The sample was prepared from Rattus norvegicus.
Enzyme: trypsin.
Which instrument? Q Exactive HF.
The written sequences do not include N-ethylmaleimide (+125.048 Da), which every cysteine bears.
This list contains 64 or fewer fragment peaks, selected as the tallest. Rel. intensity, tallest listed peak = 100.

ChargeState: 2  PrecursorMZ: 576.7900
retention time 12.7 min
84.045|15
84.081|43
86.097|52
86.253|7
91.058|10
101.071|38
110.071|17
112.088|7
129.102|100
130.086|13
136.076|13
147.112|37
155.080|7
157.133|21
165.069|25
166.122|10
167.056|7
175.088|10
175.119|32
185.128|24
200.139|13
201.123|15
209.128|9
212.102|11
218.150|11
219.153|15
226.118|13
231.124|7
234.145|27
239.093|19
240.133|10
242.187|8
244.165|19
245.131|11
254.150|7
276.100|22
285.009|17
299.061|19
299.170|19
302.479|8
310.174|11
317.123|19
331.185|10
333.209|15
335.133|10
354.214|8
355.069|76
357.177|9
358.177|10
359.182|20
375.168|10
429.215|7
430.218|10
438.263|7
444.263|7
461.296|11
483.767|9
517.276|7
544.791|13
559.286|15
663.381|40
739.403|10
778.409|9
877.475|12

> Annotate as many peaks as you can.
- 147.11: y1
- 310.17: y2
- 663.38: y5
- 778.41: y6
- 877.48: y7
- 276.10: b2
- 375.17: b3
- 129.10: y1-H2O
- 130.09: y1-NH3
- 212.10: b2-CH4SO
- 544.79: precursor-CH4SO++
- 84.05: immonium Q-NH3
- 84.08: immonium K-NH3
- 101.07: immonium Q
- 136.08: immonium Y

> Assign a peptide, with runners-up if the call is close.
M(+15.99)QVDPQKYK
Estimated confidence: confident, 99%

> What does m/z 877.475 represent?
The ion observed at m/z 877.475 is y7. It represents the last 7 residues (VDPQKYK), charge 1+.

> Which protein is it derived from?
Solute carrier family 25 member 3 (Slc25a3, P16036), residues 87 to 95.

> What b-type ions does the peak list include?
b2 and b3.

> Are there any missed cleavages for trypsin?
The number of missed sites is 1: after K7.